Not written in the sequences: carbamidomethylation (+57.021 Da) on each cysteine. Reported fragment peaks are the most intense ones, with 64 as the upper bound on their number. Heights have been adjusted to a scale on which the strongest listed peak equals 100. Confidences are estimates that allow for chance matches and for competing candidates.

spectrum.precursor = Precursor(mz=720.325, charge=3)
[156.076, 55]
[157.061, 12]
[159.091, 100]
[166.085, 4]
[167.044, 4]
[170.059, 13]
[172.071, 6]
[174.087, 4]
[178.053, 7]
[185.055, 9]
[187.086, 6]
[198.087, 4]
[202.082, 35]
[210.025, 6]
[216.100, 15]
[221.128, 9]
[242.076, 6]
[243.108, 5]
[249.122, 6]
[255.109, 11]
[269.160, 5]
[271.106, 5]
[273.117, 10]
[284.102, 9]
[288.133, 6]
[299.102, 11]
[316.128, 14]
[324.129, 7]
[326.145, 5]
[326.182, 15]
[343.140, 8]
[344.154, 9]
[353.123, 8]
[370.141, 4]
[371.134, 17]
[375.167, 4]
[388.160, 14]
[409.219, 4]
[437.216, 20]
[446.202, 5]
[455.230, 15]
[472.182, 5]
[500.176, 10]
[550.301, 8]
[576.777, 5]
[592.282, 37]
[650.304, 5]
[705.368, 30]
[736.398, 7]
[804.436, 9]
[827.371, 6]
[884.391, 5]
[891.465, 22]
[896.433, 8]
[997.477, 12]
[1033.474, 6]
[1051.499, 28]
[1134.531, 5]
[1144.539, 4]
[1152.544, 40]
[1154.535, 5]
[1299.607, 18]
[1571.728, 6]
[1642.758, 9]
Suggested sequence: SNWEAGNTFTCSVLHEGLH (99%)
Modifications: only the fixed ones
Share of listed intensity explained: 72%
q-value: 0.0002
Residues the ladder does not order: S1-N2, G6-T8, H15-E16
Marked peaks: 159.091 [imm. W], 156.076 [y1], 1152.544 [y10], 592.282 [y5], 202.082 [b2], 705.368 [y6], 1051.499 [y9], 891.465 [y8], 437.216 [y4-H2O], 1299.607 [y11], 371.134 [b3-NH3], 326.182 [y3], 316.128 [internal WE], 388.160 [b3], 255.109 [internal GNT-H2O], 273.117 [internal GNT], 500.176 [b4-NH3], 1642.758 [y15], 804.436 [y7], 185.055 [b2-NH3], 221.128 [internal TF-CO], 344.154 [internal AGNT], 324.129 [internal HEG], 288.133 [internal WE-CO], 172.071 [internal GN], 1571.728 [y14], 249.122 [internal TF], 243.108 [internal AGN], 1134.531 [y10-H2O], 650.304 [y11++], 269.160 [y2], 576.777 [y10++], 174.087 [a2]

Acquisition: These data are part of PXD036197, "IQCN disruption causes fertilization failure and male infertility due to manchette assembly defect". Source species: Mus musculus. The sample: strain: C57BL/6J; material: testis; time: 8 weeks of age; extract: calmodulin immunoprecipitation eluate. Enzymatic digestion was performed using trypsin. The experiment used Q Exactive HF as its mass spectrometer. Where isotope peaks gave a fragment's charge, it was converted to its singly charged m/z.